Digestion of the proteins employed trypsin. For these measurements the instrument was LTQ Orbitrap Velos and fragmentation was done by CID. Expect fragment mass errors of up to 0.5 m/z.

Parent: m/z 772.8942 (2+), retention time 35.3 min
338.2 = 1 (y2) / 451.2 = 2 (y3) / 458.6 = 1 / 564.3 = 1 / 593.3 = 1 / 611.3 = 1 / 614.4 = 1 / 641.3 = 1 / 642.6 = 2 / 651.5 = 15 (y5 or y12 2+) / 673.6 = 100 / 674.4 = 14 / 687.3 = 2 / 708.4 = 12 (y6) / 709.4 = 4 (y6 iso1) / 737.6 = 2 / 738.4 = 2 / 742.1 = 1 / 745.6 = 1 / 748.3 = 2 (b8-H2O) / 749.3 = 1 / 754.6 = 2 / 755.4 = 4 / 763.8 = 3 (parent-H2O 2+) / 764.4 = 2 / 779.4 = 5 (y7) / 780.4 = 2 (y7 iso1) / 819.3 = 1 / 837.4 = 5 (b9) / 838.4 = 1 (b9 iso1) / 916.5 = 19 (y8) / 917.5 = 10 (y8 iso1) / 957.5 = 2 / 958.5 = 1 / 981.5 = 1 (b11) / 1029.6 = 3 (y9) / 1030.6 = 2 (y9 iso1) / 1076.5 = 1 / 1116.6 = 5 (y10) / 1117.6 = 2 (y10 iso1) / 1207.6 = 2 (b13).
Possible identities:
  AGDGQSIHAGSIIYR [0.99]
Elemental formula: C66H105N21O22
Mass error: -0.3 ppm
Backbone bonds with an ion: 8 of 14
Order not fixed by the main ion series: A1-Q5, G10-S11, Y14-R15